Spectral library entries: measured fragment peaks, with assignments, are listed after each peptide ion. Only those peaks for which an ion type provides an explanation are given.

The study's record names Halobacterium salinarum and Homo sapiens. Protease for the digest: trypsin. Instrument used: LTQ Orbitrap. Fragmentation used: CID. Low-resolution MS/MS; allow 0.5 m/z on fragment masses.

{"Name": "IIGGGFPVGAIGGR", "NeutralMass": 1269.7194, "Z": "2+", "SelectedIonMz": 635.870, "peaks": [[289.23,5.3,"y3"],[363.66,2.9,"y8²⁺"],[402.22,7.9,"y4"],[517.25,10.3,"a6"],[522.75,20.0,"y12²⁺"],[527.22,5.4,"b6-H2O"],[530.21,9.1,"y6"],[545.16,39.9,"b6"],[546.07,2.0,"b6 M+1"],[579.33,6.9,"y13²⁺"],[626.80,15.0,"parent-H2O²⁺"],[726.38,100.0,"y8"],[727.40,8.0,"y8 M+1"],[741.26,4.2,"b8"],[873.40,7.6,"y9"],[874.57,1.6,"y9 M+1"],[930.33,4.9,"y10"],[987.47,5.3,"y11"],[1044.46,35.7,"y12"]]}
Estimated probability: 0.99

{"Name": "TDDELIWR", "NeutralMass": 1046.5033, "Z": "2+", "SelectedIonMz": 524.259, "peaks": [[175.02,2.1,"y1"],[304.09,19.3,"a3"],[361.12,6.5,"y2"],[474.20,5.0,"y3"],[515.46,100.0,"parent-H2O²⁺"],[574.08,2.4,"b5"],[587.36,2.7,"y4"],[687.17,3.3,"b6"],[831.29,5.0,"y6"],[832.32,1.4,"y6 M+1"]]}
Estimated probability: 0.95